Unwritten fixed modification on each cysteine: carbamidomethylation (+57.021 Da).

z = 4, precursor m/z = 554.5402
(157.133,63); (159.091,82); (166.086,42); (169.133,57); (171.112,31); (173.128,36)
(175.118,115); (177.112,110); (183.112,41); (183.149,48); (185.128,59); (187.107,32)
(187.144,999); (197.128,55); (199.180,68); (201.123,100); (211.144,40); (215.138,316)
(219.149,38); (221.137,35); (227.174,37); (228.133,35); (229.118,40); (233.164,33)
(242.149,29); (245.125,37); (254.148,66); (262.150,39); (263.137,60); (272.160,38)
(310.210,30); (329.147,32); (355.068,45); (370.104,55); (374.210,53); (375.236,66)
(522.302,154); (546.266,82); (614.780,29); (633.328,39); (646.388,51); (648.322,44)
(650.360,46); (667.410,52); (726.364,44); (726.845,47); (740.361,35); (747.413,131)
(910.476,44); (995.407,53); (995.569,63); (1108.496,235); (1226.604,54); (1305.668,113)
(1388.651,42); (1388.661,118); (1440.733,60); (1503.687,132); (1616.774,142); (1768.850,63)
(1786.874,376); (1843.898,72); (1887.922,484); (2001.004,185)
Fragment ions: 187.144 = a2, 1887.922 = y16, 1786.874 = y15, 215.138 = b2, 2001.004 = y17, 522.302 = y4, 1616.774 = y13, 1503.687 = y12, 747.413 = y6, 175.118 = y1, 1305.668 = b12, 201.123 = int. IS, 199.180 = int. LL-CO, 254.148 = int. LTG-H2O, 375.236 = y3, 1768.850 = y15-H2O, 197.128 = b2-H2O, 374.210 = y6^2, 650.360 = y5, 910.476 = y7, 183.112 = int. IS-H2O, 262.150 = y2, 633.328 = y5-NH3, 272.160 = int. LTG, 227.174 = int. LL, 245.125 = y2-NH3, 173.128 = int. IS-CO, 171.112 = int. GL, 310.210 = b3-H2O, 242.149 = int. LQ
Best candidate: TLLTGLLDLQAQYPQFISR plus a calcium ion in place of two protons (+37.947 Da), site not determined (fairly high, 90%)
Protein: 4-aminobutyrate aminotransferase, mitochondrial (Abat, P61922) | Location: 414-432

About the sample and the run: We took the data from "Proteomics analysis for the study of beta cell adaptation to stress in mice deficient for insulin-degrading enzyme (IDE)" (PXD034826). Sampled organism(s): Mus musculus. Sample conditions: strain: NOD; material: pancreatic islets. The protease used was trypsin. Spectra were acquired on timsTOF. The peak lists were processed by MaxQuant, which moves fragments of known charge to their 1+ m/z.